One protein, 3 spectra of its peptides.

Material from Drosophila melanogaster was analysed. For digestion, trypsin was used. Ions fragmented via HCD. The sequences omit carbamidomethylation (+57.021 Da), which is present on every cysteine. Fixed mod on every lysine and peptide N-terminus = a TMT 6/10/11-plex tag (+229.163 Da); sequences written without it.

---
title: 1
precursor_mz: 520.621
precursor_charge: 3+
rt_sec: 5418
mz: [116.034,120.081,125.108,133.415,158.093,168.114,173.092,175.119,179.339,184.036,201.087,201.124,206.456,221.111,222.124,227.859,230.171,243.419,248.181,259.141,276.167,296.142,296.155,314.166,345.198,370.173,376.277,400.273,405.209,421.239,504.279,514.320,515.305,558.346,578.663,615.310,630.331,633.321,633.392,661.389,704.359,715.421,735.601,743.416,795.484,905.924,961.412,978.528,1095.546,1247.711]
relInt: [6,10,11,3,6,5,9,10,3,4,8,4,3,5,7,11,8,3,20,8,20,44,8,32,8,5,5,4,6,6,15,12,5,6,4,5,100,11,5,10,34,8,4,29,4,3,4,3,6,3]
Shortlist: {"DLGDLLAEVETR": "99%"}
Assigned peaks: {"175.119": "y1", "276.167": "y2", "405.209": "y3", "504.279": "y4", "633.321": "y5", "704.359": "y6", "345.198": "b1", "515.305": "b3", "630.331": "b4", "743.416": "b5", "158.093": "y1-17", "259.141": "y2-17", "615.310": "y5-18", "715.421": "a5", "173.092": "int AE-28", "201.087": "int AE", "230.171": "intact tag"}

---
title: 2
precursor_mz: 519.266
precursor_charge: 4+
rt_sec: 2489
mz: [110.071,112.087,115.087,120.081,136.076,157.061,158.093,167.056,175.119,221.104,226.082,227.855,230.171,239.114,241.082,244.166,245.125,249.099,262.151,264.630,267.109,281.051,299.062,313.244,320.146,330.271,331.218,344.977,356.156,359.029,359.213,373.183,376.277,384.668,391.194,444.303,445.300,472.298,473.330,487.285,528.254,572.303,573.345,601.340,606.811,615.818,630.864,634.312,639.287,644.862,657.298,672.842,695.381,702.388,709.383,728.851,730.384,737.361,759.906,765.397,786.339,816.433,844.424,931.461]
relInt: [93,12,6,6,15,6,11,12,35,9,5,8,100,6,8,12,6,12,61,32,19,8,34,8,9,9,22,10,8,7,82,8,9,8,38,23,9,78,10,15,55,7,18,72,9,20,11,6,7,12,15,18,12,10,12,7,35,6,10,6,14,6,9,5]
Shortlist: {"EIEENSKEEHESR": "99%"}
Assigned peaks: {"175.119": "y1", "262.151": "y2", "391.194": "y3", "528.254": "y4", "264.630": "y4(2+)", "657.298": "y5", "786.339": "y6", "572.303": "y7(2+)", "615.818": "y8(2+)", "672.842": "y9(2+)", "737.361": "y10(2+)", "359.213": "b1", "472.298": "b2", "601.340": "b3", "730.384": "b4", "844.424": "b5", "931.461": "b6", "644.862": "b7(2+)", "709.383": "b8(2+)", "158.093": "y1-17", "245.125": "y2-17", "373.183": "y3-18", "639.287": "y5-18", "320.146": "y5-18(2+)", "384.668": "y6-18(2+)", "606.811": "y8-18(2+)", "728.851": "y10-17(2+)", "765.397": "b9-17(2+)", "331.218": "a1", "444.303": "a2", "573.345": "a3", "702.388": "a4", "816.433": "a5", "239.114": "int EH-28", "249.099": "int EH-18", "267.109": "int EH", "445.300": "int SK", "110.071": "imm(H)", "112.087": "imm(R-17)", "230.171": "intact tag"}

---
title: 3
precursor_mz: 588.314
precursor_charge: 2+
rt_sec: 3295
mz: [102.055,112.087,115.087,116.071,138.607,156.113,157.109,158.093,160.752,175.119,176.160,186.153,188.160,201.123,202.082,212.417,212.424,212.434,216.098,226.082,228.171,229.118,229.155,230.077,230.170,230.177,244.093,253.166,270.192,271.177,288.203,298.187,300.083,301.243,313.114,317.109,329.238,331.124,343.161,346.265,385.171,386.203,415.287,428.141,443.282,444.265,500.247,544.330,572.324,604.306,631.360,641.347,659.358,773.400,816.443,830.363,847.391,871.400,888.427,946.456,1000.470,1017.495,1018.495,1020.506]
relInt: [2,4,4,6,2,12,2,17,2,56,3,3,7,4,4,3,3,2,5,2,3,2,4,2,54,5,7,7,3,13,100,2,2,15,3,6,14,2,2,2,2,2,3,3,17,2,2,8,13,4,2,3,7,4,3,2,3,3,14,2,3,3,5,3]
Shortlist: {"VNESNDLR": "99%"}
Assigned peaks: {"175.119": "y1", "288.203": "y2", "604.306": "y5", "847.391": "y7", "329.238": "b1", "443.282": "b2", "572.324": "b3", "659.358": "b4", "773.400": "b5", "888.427": "b6", "157.109": "y1-18", "158.093": "y1-17", "270.192": "y2-18", "271.177": "y2-17", "386.203": "y3-17", "500.247": "y4-17", "830.363": "y7-17", "641.347": "b4-18", "871.400": "b6-17", "301.243": "a1", "415.287": "a2", "544.330": "a3", "631.360": "a4", "201.123": "int DL-28", "202.082": "int SN", "216.098": "int NE-28", "226.082": "int NE-18", "229.118": "int DL", "230.077": "int ND", "244.093": "int NE", "313.114": "int NES-18", "317.109": "int SND", "331.124": "int NES", "343.161": "int NDL", "102.055": "imm(E)", "112.087": "imm(R-17)", "230.170": "intact tag"}

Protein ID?
Ciz1 zinc finger protein, isoform A (Ciz1, Q9VT61).

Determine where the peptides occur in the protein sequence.
VNESNDLR (228-235), EIEENSKEEHESR (526-538), DLGDLLAEVETR (781-792).

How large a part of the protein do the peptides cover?
Coverage = 33/919 residues = 4%.